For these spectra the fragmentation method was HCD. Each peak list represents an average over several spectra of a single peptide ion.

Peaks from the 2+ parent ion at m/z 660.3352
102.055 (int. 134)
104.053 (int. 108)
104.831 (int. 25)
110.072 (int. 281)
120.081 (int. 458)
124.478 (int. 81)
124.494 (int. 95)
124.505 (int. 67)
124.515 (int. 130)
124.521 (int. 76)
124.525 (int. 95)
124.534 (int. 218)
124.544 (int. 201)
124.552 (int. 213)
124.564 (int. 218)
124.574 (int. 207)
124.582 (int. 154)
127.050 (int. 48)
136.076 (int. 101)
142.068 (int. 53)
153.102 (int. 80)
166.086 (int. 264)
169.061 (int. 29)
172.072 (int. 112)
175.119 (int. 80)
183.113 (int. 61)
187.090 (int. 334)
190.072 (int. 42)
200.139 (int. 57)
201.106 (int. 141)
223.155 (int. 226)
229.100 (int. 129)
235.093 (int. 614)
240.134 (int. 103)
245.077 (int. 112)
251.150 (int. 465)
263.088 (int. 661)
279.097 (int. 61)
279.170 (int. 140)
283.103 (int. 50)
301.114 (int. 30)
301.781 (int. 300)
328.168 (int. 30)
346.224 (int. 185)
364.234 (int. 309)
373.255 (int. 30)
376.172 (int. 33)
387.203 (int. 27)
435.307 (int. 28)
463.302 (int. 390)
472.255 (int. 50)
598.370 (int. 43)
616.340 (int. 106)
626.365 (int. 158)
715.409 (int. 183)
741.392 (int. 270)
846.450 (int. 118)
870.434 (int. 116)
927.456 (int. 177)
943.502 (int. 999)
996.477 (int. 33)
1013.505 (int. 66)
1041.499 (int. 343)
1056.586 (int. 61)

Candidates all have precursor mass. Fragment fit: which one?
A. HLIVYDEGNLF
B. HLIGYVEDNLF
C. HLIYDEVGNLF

Choice A, HLIVYDEGNLF.

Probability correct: 99%
Annotation: y1 +F at 166.09, y2 +L at 279.17, b2 +HL at 251.15, b3 +I at 364.23, b4 +V at 463.30, b5 +Y at 626.37, b6 +D at 741.39, b7 +E at 870.43, b8 +G at 927.46, b9 +N at 1041.50, b3-H2O at 346.22, a2 at 223.16, a4 at 435.31, a5 at 598.37, a9 at 1013.51, internal EGN-H2O at 283.10, internal EGN at 301.11, immonium E at 102.06, immonium H at 110.07, immonium F at 120.08, immonium Y at 136.08